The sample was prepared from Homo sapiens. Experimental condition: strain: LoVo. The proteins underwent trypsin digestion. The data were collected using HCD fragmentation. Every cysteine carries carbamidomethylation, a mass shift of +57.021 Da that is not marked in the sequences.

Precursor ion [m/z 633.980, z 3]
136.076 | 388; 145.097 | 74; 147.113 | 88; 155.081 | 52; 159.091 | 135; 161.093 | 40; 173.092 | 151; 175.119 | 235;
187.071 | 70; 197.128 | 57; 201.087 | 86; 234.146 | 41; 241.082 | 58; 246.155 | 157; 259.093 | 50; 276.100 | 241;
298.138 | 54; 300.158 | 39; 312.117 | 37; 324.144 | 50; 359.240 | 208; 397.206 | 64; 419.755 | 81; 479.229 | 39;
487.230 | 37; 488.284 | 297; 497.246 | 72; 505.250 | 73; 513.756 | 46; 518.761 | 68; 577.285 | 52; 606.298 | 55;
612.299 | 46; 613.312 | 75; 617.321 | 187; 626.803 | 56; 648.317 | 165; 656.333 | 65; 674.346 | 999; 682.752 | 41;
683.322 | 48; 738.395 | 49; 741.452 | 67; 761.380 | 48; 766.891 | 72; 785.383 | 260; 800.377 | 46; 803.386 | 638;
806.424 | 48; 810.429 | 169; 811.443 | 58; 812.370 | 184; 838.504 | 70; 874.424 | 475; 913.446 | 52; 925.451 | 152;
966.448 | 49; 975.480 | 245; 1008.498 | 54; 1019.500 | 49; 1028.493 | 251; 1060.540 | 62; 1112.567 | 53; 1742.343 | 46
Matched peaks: 145.097 -> internal-TA-CO; 155.081 -> internal-TA-H2O; 159.091 -> immonium W; 173.092 -> internal-TA; 175.119 -> y1; 187.071 -> internal-EG; 201.087 -> internal-AE; 241.082 -> internal-EE-H2O; 246.155 -> y2; 259.093 -> internal-EE; 300.158 -> y5-H2O^2; 324.144 -> internal-HW; 359.240 -> y3; 479.229 -> b4-H2O; 488.284 -> y4; 497.246 -> b4; 513.756 -> b8^2; 617.321 -> y5; 656.333 -> y6-H2O; 674.346 -> y6; 683.322 -> b5; 785.383 -> y7-H2O; 803.386 -> y7; 812.370 -> b6; 874.424 -> y8; 925.451 -> b7; 975.480 -> y9; 1008.498 -> b8-H2O
Best match: [+43.0058]-STKHWELTAEGEEIAR [99%]
PTMs: carbamylation on the N-terminus | Chemical formula: C81H126N24O29 | Matched intensity: 63% | Bonds covered: 12 of 15 | Protein's organism: Homo sapiens | Order taken from the database: S1-H4